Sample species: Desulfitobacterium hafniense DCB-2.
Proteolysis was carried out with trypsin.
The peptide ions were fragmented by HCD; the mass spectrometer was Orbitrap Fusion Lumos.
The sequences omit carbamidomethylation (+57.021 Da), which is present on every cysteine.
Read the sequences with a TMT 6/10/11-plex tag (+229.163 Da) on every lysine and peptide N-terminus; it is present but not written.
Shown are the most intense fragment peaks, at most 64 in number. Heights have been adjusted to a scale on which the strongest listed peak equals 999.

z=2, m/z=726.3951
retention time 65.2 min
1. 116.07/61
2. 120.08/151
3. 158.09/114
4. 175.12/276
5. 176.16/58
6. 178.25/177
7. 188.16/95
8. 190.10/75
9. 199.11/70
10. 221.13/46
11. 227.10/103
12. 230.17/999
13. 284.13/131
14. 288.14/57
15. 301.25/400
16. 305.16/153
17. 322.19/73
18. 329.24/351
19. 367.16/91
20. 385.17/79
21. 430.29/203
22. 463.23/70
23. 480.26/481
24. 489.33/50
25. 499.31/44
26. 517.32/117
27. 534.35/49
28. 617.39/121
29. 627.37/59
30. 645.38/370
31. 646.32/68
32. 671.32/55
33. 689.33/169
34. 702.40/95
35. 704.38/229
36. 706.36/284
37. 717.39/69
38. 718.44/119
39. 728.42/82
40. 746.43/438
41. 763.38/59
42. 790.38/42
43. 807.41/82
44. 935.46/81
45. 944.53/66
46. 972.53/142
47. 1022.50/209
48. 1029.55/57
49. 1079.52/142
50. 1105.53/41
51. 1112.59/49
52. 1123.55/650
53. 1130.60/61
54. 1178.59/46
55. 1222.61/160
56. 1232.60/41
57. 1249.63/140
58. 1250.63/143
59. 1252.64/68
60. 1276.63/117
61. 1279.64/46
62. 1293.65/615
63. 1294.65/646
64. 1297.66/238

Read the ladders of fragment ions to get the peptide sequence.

The precursor at m/z 726.3951, charge 2+, has a neutral mass of 1450.776 Da.

y series, read from the C-terminus, starting from water plus a proton (19.018):
y1 175.12: +156.10 = R
y2 322.19: +147.07 = F
y4 480.26: +158.07 = a gap, perhaps A + S, or G + T
y6 706.36: +226.10 = a gap, perhaps E + P
y7 807.41: +101.05 = T
y8 935.46: +128.05 = Q
y9 1022.50: +87.04 = S
y10 1123.55: +101.05 = T
Intact peptide (MH+) less the final y ion: 328.23 = V with the terminal +229.16

b series, reading in from the N-terminus, initial value a proton (1.007):
b1 329.24: +328.23 = V with the terminal +229.16
b2 430.29: +101.05 = T
b3 517.32: +87.03 = S
b4 645.38: +128.06 = Q
b5 746.43: +101.05 = T
b7 972.53: +226.10 = a gap, perhaps E + P
b8 1029.55: +57.02 = G
b9 1130.60: +101.05 = T
Remainder from the last b ion to MH+ minus water: 303.17 = a gap, perhaps F + R

Putting the steps together: VTSQT[gap 226.10]GTFR. This is not a full sequence.

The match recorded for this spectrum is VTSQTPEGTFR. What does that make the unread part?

- PE: calculated 226.095, observed 226.10
The peptide's calculated mass is 1450.762 Da.

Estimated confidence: firm
Fragment annotation: 120.08 = imm(F) | 158.09 = y1-NH3+ | 175.12 = y1+ | 199.11 = TP internal | 227.10 = PE internal | 230.17 = cleaved tag | 284.13 = PEG internal | 301.25 = a1+ | 305.16 = y2-NH3+ | 322.19 = y2+ | 329.24 = b1+ | 385.17 = TPEG internal | 430.29 = b2+ | 463.23 = y4-NH3+ | 480.26 = y4+ | 489.33 = a3+ | 499.31 = b3-H2O+ | 517.32 = b3+ | 617.39 = a4+ | 627.37 = b4-H2O+ | 645.38 = b4+ | 689.33 = y6-NH3+ | 706.36 = y6+ | 717.39 = precursor-H2O++ | 718.44 = a5+ | 728.42 = b5-H2O+ | 746.43 = b5+ | 790.38 = y7-NH3+ | 807.41 = y7+ | 935.46 = y8+ | 944.53 = a7+ | 972.53 = b7+ | 1022.50 = y9+ | 1029.55 = b8+ | 1105.53 = y10-H2O+ | 1112.59 = b9-H2O+ | 1123.55 = y10+ | 1130.60 = b9+